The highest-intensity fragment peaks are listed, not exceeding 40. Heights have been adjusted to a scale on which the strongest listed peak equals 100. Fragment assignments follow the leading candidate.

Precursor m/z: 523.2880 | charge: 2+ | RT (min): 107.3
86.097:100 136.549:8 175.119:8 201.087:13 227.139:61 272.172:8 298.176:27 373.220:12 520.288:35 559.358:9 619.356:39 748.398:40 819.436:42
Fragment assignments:
  86.097 Imm-L/I
  175.119 y1
  201.087 internal-AE
  227.139 b2
  272.172 y2
  298.176 b3
  373.220 y3
  520.288 y4
  619.356 y5
  748.398 y6
  819.436 y7
Sequences that fit: {"[Acetyl]-AIAEVFTPR": 0.99}
Modified residues: acetylation on the N-terminus
Elemental formula: C48H76N12O14
Error: +1.0 ppm
Share of listed intensity explained: 96%
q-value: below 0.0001
Order not fixed by the main ion series: A1-I2

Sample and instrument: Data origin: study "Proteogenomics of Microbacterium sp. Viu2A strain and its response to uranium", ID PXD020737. The sample derives from Microbacterium sp. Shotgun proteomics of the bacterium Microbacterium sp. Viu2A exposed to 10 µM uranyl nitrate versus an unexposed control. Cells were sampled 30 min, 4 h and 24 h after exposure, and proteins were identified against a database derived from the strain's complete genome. Recorded for this sample: strain: Viu2A. Digestion: trypsin. Acquired on Q Exactive HF.